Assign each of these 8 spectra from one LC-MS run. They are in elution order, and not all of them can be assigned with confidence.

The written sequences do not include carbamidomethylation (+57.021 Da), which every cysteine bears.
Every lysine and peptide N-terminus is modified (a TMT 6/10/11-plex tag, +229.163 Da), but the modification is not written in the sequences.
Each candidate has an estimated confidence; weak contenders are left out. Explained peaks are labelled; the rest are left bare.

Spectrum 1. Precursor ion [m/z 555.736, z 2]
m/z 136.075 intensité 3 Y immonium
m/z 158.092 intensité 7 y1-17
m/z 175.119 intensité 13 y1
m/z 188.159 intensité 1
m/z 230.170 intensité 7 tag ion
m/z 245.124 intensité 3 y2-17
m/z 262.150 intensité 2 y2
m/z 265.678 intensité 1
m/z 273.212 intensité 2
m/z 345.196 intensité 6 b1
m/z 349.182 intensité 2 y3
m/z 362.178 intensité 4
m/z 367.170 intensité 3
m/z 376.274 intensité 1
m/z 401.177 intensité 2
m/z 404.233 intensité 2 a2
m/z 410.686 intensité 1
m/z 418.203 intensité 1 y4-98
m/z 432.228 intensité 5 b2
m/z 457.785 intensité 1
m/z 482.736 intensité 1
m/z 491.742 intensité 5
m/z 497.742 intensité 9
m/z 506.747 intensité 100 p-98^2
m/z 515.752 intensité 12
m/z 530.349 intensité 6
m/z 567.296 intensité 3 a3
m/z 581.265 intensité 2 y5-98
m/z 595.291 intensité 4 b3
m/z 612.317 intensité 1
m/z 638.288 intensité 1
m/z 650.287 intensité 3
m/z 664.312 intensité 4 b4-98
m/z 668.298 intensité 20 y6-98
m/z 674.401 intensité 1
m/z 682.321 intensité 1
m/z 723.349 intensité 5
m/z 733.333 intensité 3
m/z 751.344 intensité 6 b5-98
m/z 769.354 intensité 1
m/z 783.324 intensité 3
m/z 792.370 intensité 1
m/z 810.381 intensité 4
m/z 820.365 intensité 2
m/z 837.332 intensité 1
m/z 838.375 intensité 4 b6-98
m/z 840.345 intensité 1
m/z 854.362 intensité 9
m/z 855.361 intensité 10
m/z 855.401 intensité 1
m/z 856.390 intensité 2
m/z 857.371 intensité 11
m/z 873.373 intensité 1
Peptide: DSYS[Phospho]SSR, probability 60% or DSYSS[Phospho]SR, probability 35%
Same sequence; the site is what is uncertain.

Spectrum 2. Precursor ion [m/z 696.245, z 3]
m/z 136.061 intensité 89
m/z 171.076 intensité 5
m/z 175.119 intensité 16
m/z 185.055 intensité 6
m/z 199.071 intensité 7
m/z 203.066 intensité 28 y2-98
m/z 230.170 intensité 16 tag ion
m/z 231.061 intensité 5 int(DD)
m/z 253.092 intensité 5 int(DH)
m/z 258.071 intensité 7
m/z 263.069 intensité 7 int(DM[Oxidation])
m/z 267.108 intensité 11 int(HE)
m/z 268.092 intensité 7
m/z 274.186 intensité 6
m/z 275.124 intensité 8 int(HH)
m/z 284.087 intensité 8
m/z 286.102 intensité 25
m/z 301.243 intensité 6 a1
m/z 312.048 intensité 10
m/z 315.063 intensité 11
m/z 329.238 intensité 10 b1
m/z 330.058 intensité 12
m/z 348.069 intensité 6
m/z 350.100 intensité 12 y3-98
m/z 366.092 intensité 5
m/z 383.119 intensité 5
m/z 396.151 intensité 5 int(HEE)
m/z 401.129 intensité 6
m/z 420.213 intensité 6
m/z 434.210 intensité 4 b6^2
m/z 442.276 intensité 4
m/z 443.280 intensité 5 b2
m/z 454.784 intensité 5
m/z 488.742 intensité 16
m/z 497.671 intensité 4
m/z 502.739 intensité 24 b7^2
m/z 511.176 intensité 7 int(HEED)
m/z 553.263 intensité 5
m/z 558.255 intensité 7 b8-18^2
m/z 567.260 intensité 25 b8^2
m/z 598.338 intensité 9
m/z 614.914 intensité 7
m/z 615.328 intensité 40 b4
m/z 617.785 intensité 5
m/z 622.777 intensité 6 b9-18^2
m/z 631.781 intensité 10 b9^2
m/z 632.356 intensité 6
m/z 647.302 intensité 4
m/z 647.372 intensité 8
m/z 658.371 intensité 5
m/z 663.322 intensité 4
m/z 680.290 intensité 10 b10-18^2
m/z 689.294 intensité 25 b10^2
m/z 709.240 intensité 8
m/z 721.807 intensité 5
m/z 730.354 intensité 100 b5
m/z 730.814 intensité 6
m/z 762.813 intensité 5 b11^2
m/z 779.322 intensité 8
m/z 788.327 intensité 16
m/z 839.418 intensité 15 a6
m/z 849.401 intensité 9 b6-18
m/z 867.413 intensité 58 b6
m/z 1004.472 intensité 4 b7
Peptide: VNGDDHHEEDM[Oxidation]DM[Oxidation]S[Phospho]D, probability 99%

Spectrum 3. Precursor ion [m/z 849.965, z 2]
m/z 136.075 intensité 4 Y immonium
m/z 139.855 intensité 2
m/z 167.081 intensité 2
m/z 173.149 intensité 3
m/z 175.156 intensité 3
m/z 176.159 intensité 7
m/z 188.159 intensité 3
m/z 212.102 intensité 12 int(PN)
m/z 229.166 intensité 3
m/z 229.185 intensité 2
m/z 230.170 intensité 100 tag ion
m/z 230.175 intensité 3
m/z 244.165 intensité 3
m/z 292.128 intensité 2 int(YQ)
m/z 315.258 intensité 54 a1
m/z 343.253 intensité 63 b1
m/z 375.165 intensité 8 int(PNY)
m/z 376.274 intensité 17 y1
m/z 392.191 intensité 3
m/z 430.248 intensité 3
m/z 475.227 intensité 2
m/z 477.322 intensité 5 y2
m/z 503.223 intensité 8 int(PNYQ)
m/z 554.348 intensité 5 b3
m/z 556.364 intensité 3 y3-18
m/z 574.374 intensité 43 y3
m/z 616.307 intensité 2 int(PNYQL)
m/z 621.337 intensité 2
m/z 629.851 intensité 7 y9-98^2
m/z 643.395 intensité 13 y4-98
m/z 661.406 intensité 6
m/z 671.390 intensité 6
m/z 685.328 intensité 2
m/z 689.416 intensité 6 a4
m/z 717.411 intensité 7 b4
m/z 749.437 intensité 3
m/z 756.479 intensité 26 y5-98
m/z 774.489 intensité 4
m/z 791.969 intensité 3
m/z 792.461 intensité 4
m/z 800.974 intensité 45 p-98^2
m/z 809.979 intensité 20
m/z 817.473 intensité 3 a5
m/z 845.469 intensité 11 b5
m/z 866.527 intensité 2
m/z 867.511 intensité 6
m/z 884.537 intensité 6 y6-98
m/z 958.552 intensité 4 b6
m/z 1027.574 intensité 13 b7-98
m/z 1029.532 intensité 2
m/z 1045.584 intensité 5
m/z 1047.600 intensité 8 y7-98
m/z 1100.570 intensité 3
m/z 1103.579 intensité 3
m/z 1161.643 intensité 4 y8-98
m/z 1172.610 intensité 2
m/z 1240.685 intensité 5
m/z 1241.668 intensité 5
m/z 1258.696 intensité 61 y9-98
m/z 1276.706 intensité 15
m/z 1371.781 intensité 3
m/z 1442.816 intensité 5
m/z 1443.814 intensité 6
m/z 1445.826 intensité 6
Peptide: IPNYQLS[Phospho]PTK, probability 99%

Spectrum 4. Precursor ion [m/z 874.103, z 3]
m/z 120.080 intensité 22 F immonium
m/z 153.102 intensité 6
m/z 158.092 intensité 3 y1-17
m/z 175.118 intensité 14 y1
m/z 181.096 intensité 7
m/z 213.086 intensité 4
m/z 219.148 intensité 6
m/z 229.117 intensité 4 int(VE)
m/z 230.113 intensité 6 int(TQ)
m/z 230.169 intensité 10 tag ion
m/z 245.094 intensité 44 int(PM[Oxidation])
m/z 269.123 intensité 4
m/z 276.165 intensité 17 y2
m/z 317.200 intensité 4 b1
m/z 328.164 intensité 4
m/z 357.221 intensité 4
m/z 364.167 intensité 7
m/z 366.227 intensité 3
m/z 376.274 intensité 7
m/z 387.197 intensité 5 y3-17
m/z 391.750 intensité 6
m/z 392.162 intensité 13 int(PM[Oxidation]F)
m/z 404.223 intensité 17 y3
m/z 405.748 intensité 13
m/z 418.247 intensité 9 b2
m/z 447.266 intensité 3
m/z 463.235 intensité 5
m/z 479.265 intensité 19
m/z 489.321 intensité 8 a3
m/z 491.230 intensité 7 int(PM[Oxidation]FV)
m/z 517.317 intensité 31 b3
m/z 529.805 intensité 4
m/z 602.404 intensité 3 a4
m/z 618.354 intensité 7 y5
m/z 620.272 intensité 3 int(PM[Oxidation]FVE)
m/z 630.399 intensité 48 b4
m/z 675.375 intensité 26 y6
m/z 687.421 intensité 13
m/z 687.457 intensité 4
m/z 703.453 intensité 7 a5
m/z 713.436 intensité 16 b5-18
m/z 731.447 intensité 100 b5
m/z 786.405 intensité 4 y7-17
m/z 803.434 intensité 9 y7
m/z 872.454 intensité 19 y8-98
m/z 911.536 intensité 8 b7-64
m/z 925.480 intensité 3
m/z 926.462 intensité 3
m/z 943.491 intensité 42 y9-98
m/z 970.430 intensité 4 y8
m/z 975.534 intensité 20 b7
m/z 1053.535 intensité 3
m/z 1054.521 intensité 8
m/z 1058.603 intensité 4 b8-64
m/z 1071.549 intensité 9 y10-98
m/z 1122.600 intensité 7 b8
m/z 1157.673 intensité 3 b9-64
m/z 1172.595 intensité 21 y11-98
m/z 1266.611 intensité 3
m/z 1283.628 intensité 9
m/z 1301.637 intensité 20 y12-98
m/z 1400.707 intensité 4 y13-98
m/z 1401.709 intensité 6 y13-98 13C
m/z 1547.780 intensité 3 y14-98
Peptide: STVLTPM[Oxidation]FVETQAS[Phospho]QGTLQTR, probability 99%

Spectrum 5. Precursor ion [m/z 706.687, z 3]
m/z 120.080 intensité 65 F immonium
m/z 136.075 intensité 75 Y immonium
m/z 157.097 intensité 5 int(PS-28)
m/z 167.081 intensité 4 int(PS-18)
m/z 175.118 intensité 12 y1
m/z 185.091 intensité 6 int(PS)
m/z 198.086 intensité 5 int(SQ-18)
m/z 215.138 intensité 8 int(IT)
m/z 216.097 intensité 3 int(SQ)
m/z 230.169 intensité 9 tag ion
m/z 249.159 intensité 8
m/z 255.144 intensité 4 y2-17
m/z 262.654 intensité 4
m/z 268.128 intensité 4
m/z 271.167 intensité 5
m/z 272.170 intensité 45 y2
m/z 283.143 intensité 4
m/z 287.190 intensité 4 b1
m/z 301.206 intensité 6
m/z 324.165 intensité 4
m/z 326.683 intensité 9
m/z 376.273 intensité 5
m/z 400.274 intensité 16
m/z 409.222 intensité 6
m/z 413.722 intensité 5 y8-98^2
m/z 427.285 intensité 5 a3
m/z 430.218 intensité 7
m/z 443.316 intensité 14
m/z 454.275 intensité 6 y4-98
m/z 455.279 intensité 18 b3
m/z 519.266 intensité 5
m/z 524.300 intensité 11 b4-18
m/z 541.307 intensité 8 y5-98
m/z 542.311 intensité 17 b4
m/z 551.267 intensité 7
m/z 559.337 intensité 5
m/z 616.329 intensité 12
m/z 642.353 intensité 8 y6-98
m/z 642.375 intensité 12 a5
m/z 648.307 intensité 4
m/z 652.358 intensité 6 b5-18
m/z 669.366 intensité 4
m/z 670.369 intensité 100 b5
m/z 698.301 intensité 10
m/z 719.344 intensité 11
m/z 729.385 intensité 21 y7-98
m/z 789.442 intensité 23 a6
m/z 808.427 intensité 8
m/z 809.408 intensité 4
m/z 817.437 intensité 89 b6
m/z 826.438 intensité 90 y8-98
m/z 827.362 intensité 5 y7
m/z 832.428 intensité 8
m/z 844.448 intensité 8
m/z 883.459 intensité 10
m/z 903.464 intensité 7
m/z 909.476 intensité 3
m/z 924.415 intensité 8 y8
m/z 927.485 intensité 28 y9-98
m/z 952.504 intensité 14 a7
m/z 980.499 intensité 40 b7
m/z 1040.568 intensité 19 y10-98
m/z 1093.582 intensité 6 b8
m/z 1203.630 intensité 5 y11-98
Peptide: GPASQFYITPSTSLS[Phospho]PR, probability 95%

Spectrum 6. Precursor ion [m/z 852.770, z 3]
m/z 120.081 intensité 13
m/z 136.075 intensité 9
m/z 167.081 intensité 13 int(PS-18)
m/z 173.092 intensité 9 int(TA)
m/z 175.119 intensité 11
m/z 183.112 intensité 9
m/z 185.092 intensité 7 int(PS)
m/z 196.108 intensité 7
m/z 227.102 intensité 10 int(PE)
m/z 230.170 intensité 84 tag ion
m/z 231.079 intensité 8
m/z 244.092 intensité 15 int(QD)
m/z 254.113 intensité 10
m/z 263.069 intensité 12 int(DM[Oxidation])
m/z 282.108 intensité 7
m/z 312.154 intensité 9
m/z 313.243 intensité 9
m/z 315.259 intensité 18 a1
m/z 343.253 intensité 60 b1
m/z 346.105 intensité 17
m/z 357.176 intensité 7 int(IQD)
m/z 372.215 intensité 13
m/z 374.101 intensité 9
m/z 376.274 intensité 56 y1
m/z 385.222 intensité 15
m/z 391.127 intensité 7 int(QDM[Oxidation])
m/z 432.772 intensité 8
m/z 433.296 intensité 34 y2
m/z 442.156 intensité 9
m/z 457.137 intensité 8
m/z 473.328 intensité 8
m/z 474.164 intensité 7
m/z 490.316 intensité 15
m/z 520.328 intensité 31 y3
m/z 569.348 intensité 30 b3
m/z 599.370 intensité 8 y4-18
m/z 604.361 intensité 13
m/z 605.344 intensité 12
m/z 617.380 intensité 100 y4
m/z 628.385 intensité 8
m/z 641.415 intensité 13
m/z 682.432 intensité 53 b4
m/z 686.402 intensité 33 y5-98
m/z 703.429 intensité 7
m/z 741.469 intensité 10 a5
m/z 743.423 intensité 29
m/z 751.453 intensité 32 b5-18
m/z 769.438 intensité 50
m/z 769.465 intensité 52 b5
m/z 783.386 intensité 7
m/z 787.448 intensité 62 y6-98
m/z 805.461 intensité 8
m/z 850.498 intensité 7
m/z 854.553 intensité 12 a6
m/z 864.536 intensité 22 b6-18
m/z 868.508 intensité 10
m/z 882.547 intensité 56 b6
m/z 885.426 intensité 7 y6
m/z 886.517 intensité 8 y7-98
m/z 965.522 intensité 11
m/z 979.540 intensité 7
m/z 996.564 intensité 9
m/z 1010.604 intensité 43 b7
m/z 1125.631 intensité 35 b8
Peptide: IPEISIQDM[Oxidation]TAQVTS[Phospho]PSGK, probability 98%

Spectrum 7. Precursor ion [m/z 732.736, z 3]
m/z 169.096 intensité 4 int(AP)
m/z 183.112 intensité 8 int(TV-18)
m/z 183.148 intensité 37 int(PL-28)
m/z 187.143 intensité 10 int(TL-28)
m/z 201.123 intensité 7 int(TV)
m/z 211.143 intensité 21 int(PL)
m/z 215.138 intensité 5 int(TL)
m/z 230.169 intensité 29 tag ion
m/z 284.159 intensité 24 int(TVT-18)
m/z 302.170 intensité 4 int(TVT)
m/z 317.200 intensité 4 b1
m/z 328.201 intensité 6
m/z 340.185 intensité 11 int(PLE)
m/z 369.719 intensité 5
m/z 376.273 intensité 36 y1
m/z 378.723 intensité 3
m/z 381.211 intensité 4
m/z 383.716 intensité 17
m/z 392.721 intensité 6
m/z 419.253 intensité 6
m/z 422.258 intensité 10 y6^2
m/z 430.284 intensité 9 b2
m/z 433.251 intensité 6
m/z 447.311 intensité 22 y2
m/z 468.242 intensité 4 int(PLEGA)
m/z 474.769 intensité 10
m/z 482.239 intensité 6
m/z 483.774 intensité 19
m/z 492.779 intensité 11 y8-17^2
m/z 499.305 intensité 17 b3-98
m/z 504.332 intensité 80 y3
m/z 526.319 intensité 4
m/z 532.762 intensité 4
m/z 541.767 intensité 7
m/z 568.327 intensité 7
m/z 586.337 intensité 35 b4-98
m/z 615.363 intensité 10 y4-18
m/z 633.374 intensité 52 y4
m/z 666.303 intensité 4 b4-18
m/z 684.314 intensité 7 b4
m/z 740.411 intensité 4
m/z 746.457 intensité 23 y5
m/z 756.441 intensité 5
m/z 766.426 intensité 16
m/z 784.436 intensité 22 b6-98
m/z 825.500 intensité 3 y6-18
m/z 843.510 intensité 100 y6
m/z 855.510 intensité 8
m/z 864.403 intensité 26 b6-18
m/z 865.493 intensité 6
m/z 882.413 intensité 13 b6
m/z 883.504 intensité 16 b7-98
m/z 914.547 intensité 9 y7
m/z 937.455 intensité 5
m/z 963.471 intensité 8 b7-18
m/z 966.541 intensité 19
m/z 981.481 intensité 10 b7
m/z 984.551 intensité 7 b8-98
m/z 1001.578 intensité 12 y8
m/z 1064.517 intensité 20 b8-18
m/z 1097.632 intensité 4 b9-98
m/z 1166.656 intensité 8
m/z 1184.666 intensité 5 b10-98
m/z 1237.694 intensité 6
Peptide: SLS[Phospho]SPTVTLSAPLEGAK, probability 65% or SLSS[Phospho]PTVTLSAPLEGAK, probability 35%
Same sequence; the site is what is uncertain.

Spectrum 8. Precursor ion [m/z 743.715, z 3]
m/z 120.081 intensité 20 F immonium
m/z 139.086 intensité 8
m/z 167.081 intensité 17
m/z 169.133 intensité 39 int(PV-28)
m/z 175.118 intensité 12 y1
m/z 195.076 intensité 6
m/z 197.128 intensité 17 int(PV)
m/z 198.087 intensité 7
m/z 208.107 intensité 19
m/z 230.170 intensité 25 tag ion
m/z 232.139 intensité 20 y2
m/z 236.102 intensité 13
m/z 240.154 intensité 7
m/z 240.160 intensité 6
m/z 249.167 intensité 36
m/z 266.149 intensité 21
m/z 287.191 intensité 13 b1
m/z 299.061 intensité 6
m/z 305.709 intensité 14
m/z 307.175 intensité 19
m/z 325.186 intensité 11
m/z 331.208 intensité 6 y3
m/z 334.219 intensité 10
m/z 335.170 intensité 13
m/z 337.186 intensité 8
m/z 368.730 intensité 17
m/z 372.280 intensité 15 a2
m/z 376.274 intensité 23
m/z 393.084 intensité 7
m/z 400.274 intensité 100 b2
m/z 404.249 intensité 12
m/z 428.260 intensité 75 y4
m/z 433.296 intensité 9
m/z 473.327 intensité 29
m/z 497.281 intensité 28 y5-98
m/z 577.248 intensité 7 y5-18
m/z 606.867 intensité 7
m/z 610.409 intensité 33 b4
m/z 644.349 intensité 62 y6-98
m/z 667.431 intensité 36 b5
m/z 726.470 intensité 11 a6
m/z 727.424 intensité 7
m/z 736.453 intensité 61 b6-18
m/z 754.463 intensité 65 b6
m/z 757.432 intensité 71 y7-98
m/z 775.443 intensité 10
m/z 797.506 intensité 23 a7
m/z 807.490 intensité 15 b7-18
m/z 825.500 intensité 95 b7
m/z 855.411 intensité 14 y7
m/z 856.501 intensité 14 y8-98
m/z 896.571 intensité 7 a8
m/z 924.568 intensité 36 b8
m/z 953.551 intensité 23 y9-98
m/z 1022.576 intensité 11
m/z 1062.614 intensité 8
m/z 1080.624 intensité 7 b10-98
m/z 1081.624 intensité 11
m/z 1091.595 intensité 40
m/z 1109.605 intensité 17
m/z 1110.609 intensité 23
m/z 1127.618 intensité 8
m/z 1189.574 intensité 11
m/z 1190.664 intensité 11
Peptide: GLPLGSAVSS[Phospho]PVLFS[Phospho]PVGR, probability 85% or GLPLGSAVS[Phospho]SPVLFS[Phospho]PVGR, probability 10%
Same sequence; the site is what is uncertain.

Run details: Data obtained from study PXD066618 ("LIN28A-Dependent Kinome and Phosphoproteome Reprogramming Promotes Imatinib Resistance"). The sample originates from Homo sapiens. Sample conditions: material: cells; medium: IMDM with GlutaMAX and 10% fetal bovine serum; extract: pSer/pThr phosphopeptides (Ti4+-IMAC). The proteins had been digested by trypsin. Acquisition details: instrument Q Exactive Plus, fragmentation HCD.